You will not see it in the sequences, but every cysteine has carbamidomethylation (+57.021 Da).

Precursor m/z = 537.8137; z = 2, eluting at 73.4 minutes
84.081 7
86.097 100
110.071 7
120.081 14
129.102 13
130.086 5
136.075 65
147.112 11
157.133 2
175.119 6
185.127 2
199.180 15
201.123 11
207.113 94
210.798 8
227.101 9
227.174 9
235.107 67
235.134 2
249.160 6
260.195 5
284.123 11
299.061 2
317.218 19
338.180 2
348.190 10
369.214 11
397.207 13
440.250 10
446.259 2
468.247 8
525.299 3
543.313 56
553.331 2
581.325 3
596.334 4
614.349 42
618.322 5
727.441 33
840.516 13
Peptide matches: {"AYILAPEGLK": 0.99}
Molecular formula: C51H83N11O14
Error: +0.7 ppm
Bond coverage: 8 of 9
Observed mass: 1073.613 Da
Residues whose order the peaks leave open: A1-Y2
Peak identities:
147.11  y1
260.20  y2
317.22  y3
446.26  y4
543.31  y5
614.35  y6
727.44  y7
840.52  y8
235.11  b2
348.19  b3
129.10  y1-H2O
130.09  y1-NH3
525.30  y5-H2O
596.33  y6-H2O
207.11  a2
157.13  int. LA-CO
185.13  int. LA
199.18  int. IL-CO
227.10  int. PE
227.17  int. IL
284.12  int. PEG
397.21  int. PEGL
84.08  imm K-NH3
86.10  imm L/I
136.08  imm Y

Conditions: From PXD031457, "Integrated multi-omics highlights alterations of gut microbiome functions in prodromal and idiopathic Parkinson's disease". Recorded for this sample: organism: human gut metagenome; material: feces. The proteins were cleaved with trypsin. Instrument | Q Exactive HF.